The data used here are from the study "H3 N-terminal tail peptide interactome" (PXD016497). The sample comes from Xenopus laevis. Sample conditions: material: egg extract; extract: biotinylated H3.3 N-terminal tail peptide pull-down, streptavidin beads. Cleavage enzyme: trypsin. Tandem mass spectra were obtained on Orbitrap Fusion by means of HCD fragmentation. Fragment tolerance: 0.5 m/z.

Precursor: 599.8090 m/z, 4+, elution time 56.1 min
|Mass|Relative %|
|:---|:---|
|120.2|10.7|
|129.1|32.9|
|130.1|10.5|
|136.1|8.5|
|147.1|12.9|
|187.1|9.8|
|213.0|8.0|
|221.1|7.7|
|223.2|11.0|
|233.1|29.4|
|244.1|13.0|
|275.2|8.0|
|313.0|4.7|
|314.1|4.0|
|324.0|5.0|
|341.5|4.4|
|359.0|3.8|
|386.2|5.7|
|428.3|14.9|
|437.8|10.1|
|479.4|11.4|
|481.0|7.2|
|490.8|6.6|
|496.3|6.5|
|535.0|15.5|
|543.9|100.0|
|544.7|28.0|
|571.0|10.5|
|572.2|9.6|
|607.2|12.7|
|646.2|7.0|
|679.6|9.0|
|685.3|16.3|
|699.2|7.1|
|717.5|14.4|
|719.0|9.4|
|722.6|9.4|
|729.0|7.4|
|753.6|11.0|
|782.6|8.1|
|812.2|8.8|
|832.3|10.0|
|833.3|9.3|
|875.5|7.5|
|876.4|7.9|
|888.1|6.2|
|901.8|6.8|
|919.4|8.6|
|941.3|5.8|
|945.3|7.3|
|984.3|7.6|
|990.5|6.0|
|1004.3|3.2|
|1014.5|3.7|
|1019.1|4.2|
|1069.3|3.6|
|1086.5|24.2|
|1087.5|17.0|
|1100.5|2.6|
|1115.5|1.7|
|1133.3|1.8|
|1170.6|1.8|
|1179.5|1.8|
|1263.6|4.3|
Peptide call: LFTFHADIC(triox)TLPDTEKQIKK
How sure: 0.85
Runners-up: none close
Mods: trioxidation on C9; Molecular formula: C107H170N26O34S; Theoretical neutral mass: 2395.2093 Da; Precursor error: -1.0 ppm; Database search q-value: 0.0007; Protein: Albumin (ALB, P02769); Residues: 529-548; Organism: Bos taurus; Neutral mass: 2395.207 Da; Order not shown by the fragments: L1-H5, A6-D7, C9-L11, P12-D13, E15-I18
Assigned peaks: [(120.2, "Imm-F"), (129.1, "y1-H2O"), (147.1, "y1"), (233.1, "a2"), (275.2, "y2"), (437.8, "y7++"), (543.9, "y9++"), (646.2, "b5"), (699.2, "b6-H2O"), (717.5, "b6 or y12-H2O++"), (812.2, "b14++"), (832.3, "b7"), (945.3, "b8"), (1086.5, "y9"), (1087.5, "y9 M+1"), (1179.5, "b10-H2O")]